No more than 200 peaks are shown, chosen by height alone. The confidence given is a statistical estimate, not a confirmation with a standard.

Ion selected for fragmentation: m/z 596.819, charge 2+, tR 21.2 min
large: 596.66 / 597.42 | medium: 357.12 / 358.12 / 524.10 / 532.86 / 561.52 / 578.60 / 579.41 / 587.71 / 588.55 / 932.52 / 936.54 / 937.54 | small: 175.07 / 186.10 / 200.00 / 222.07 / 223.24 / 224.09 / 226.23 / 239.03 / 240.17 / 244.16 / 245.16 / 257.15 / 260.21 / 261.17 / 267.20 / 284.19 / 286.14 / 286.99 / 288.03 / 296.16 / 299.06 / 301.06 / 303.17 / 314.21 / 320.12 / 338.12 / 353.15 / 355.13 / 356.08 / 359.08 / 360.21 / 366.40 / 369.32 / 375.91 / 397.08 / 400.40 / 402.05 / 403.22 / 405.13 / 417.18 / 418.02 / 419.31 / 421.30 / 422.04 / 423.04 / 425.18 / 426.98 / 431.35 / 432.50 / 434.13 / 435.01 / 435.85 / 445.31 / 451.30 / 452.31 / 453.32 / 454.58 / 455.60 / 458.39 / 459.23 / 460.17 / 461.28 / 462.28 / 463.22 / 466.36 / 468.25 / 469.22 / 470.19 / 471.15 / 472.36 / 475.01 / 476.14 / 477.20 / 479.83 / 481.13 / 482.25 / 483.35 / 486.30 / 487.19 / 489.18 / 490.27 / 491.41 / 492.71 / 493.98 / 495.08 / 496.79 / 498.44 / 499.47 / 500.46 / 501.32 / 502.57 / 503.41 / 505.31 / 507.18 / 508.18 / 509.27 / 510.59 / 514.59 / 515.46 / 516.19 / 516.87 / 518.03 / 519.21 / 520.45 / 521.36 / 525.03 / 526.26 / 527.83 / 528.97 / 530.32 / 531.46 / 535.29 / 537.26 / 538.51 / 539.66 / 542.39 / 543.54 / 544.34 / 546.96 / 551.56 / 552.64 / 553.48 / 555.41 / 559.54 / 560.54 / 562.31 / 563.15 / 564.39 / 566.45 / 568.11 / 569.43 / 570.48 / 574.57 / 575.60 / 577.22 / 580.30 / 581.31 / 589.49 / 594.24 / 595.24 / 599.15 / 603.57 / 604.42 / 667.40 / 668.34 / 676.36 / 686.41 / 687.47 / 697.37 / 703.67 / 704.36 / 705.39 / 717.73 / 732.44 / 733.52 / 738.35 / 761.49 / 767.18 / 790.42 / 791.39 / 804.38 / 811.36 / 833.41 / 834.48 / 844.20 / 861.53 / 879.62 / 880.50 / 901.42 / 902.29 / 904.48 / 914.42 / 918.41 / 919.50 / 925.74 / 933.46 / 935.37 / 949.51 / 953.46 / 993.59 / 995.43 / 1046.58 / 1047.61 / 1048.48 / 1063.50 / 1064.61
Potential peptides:
  AGKGFKDEVNK (confidence 99%)
PTMs: none
Molecular formula: C52H85N15O17
Calculated mass: 1191.6248 Da
Bonds covered: 10 of 10
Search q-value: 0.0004
Residues the ladder does not order: none
Matched peaks:
240.17,b3-NH3+
257.15,b3+
261.17,y2+
314.21,b4+
360.21,y3+
461.28,b5+
489.18,y4+
490.27,y4+ iso1
532.86,y9++
561.52,y10++
587.71,precursor-H2O++
604.42,y5+
686.41,b7-H2O+
704.36,b7+
705.39,b7+ iso1
732.44,y6+
733.52,y6+ iso1
833.41,b8+
834.48,b8+ iso1
918.41,y8-H2O+
932.52,b9+
933.46,b9+ iso1
936.54,y8+
937.54,y8+ iso1
1046.58,b10+
1064.61,y9+

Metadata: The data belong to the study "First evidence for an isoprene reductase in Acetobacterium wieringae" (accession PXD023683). Sample conditions: organism: enrichment culture (Acetobacterium wieringae and Comamonas sp.); material: cells; medium: H2/bicarbonate minimal medium; treatment: no isoprene; time: 10 days. The digestion used trypsin. Spectra from Orbitrap Fusion Lumos, fragmentation method HCD. MS2 resolution: low (0.5 m/z tolerance).